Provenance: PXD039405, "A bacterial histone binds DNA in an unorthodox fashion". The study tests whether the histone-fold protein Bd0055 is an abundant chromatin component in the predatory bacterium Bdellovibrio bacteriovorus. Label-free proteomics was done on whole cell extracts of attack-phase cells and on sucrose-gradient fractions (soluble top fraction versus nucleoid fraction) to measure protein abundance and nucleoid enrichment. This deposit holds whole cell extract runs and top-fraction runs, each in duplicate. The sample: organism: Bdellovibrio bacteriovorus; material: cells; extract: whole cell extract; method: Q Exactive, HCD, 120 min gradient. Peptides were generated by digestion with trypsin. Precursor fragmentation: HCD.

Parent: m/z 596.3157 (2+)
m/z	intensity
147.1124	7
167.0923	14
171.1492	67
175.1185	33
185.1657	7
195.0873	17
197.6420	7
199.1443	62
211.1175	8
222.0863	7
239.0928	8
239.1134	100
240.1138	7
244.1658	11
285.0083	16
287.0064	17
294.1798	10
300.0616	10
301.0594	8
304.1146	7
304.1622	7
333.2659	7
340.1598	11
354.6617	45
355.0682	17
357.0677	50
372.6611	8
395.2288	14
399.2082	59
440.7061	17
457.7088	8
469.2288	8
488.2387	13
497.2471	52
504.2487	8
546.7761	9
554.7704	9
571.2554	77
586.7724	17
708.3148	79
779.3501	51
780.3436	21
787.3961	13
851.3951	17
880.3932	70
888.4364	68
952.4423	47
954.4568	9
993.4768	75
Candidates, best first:
#1 VVLTAHGDHSR: 99%
Calculated mass: 1190.6156 Da
Precursor mass error: +1.0 ppm
Cleavages seen: 8 of 10
Peptide ends: one end was not made by the enzyme
Labelled peaks:
147.1124	7	?
167.0923	14	int. HG-CO
171.1492	67	a2
175.1185	33	y1
185.1657	7	?
195.0873	17	int. HG
197.6420	7	?
199.1443	62	b2
211.1175	8	?
222.0863	7	?
239.0928	8	?
239.1134	100	?
240.1138	7	?
244.1658	11	?
285.0083	16	?
287.0064	17	?
294.1798	10	?
300.0616	10	?
301.0594	8	?
304.1146	7	?
304.1622	7	?
333.2659	7	?
340.1598	11	?
354.6617	45	y6(2+)
355.0682	17	?
357.0677	50	?
372.6611	8	?
395.2288	14	?
399.2082	59	y3
440.7061	17	y8(2+)
457.7088	8	?
469.2288	8	?
488.2387	13	y9-H2O(2+)
497.2471	52	y9(2+)
504.2487	8	?
546.7761	9	y10(2+)
554.7704	9	?
571.2554	77	y5
586.7724	17	?
708.3148	79	y6
779.3501	51	y7
780.3436	21	?
787.3961	13	?
851.3951	17	?
880.3932	70	y8
888.4364	68	?
952.4423	47	?
954.4568	9	?
993.4768	75	y9